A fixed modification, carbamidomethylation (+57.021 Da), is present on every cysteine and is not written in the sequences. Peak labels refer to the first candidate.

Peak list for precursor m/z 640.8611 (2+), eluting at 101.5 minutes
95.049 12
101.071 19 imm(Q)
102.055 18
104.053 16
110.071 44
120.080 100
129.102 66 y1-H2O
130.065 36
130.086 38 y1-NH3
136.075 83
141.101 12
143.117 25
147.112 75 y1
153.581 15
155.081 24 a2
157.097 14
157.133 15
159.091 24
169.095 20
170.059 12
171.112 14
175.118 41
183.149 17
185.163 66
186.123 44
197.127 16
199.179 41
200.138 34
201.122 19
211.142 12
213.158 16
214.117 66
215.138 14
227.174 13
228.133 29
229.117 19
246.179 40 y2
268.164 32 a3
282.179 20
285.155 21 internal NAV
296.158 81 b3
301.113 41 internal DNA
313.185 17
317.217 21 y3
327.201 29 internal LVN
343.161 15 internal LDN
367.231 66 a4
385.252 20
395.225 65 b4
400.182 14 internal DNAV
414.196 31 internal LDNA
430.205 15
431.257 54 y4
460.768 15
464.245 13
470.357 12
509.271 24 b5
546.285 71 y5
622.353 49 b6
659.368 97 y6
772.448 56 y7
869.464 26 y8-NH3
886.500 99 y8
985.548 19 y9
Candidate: (pyro)-QALVNLLDNAVK
Confidence in the match: 0.99
Elemental formula: C57H97N15O18
Calculated monoisotopic mass: 1279.7136 Da
Matched intensity: 54%
Backbone bonds with an ion: 9 of 11
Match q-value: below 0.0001
Protein: histidine kinase (NITMOv2_1523, A0A0K2GAI2)
Protein positions: 408-419
Order taken from the database: Q1-L3

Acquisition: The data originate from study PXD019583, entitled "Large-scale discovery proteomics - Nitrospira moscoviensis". The biological source of the sample is Nitrospira moscoviensis. Conditions of this sample: run type: fraction series; strain: M-1; genome: NZ_CP011801.1; material: cells; medium: NOB mineral salts medium with nitrite; setting: membrane bioreactor, steady state; extract: soluble protein fraction, high pH reversed-phase fractionated; fraction: high pH fraction 6. Digestion of the proteins employed trypsin. Data acquired on Q Exactive.